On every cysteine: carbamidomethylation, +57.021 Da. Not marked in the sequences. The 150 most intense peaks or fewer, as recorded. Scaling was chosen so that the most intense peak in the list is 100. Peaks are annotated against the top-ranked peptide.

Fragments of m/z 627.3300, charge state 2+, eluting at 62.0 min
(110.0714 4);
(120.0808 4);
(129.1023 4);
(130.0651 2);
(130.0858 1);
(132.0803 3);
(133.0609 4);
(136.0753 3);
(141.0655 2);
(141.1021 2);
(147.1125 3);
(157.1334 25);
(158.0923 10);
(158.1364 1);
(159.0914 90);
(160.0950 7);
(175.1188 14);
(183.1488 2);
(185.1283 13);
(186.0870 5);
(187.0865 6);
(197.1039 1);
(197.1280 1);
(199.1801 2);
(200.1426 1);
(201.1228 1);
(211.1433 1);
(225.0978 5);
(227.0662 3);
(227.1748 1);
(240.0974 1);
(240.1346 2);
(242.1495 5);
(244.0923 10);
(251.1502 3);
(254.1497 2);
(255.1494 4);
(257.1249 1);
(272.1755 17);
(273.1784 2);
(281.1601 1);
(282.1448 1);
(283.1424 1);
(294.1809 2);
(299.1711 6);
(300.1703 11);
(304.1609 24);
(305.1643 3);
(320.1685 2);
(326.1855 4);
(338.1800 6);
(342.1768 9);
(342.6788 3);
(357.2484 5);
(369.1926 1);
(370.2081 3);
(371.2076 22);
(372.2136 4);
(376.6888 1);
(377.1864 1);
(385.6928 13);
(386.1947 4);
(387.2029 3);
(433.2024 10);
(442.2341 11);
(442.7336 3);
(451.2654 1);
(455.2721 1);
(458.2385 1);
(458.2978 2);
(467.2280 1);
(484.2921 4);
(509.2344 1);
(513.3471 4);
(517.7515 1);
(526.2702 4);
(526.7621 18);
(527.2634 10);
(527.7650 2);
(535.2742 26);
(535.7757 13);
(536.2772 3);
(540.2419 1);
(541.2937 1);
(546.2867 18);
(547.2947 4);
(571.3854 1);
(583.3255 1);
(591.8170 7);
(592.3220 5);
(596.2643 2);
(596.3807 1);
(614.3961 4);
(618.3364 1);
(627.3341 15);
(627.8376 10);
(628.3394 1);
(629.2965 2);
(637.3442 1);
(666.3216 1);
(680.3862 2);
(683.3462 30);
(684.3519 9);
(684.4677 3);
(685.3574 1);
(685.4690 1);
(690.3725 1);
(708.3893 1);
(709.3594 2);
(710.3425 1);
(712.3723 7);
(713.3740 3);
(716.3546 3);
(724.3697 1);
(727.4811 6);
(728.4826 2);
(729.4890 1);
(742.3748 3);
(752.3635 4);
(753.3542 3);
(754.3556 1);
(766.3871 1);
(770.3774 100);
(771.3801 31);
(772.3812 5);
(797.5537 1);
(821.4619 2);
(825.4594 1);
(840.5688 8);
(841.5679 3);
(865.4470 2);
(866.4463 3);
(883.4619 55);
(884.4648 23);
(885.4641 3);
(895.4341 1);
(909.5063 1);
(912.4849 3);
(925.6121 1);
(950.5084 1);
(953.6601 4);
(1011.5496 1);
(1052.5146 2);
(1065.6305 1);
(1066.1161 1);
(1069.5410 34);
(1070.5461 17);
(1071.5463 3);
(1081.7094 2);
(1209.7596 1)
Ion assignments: y1 = 175.1188, y2 = 304.1609, y3 = 433.2024, y4 = 546.2867, y5 = 683.3462, y5(2+) = 342.1768, y6 = 770.3774, y6(2+) = 385.6928, y7 = 883.4619, y7(2+) = 442.2341, y8 = 1069.5410, y8(2+) = 535.2742, y9(2+) = 591.8170, b2 = 185.1283, b3 = 371.2076, b4 = 484.2921, b7 = 821.4619, b8 = 950.5084, y1-NH3 = 158.0923, y5-NH3 = 666.3216, y6-H2O = 752.3635, y6-NH3 = 753.3542, y6-H2O(2+) = 376.6888, y7-H2O = 865.4470, y8-NH3 = 1052.5146, y8-H2O(2+) = 526.2702, y8-NH3(2+) = 526.7621, b6-H2O = 690.3725, a2 = 157.1334, precursor(2+) = 627.3341, int. SH-CO = 197.1039, int. LS = 201.1228, int. SH = 225.0978, int. HL = 251.1502, int. LW-CO = 272.1755, int. LW = 300.1703, int. LSH-H2O = 320.1685, int. LSH = 338.1800, int. WLS-H2O = 369.1926, int. WLS = 387.2029, int. LSHL = 451.2654, int. SHLE = 467.2280, int. HLEE = 509.2344, imm H = 110.0714, imm W = 159.0914, a2 M+1 = 158.1364, imm W M+1 = 160.0950, int. LW-CO M+1 = 273.1784, y2 M+1 = 305.1643, y5(2+) M+1 = 342.6788, b3 M+1 = 372.2136, y6(2+) M+1 = 386.1947, y7(2+) M+1 = 442.7336, y8-NH3(2+) M+1 = 527.2634, y8-NH3(2+) M+2 = 527.7650, y8(2+) M+1 = 535.7757, y8(2+) M+2 = 536.2772, y4 M+1 = 547.2947, y9(2+) M+1 = 592.3220, precursor(2+) M+1 = 627.8376, precursor(2+) M+2 = 628.3394, y5 M+1 = 684.3519, y5 M+2 = 685.3574, y6-NH3 M+1 = 754.3556, y6 M+1 = 771.3801, y6 M+2 = 772.3812, y7 M+1 = 884.4648, y7 M+2 = 885.4641, y8 M+1 = 1070.5461, y8 M+2 = 1071.5463
Call: ALWLSHLEER (90%)
Modified residues: none; Calculated mass: 1252.6564 Da; Precursor error: -8.7 ppm; Explained intensity: 80%; Protein match: Protein Smaug homolog 2 (SAMD4B, Q5PRF9); Position in protein: 144-153; Species: Homo sapiens; Order not fixed by the main ion series: none

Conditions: Sampled organism(s): Homo sapiens. MS2 fragmentation method: HCD.